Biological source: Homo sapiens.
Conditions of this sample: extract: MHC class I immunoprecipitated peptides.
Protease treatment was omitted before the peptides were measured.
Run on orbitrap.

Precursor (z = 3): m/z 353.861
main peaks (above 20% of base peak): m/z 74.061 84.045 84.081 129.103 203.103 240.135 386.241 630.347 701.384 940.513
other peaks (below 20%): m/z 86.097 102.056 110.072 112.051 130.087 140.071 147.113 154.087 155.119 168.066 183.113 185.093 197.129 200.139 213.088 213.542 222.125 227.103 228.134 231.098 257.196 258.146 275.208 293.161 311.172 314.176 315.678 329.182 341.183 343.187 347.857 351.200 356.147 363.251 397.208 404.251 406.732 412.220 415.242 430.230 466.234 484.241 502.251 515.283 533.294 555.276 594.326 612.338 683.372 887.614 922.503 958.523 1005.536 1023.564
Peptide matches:
1. TEKAPEEKK (prob. 0.99)
Modifications: none
Chemical formula: C45H78N12O17
Matched intensity: 78%
Bond coverage: 8 of 8
From protein: Perilipin-3 (PLIN3, O60664)
Residues: 426-434
Neutral mass: 1058.561 Da
Stretches of unproven order: none
Annotation:
y1^2	74.061
Imm-E-18	84.045
Imm-K-17	84.081
Imm-E	102.056
y1-18	129.103
y1-17	130.087
y1	147.113
int(KA)	200.139
a2	203.103
b2-18	213.088
int(PE)	227.103
b2	231.098
y2-18	257.196
y4-18^2	258.146
y2	275.208
int(EKA-18)	311.172
y5^2	315.678
int(EKA)	329.182
b3-18	341.183
p-18^3	347.857
y6^2	351.200
int(PEE)	356.147
y3-18	386.241
y3	404.251
y7-17^2	406.732
b4-18	412.220
y7^2	415.242
b4	430.230
int(PEEK)	484.241
y4-18	515.283
y4	533.294
y5-18	612.338
y5	630.347
y6-18	683.372
y6	701.384
y8-18	940.513
y8	958.523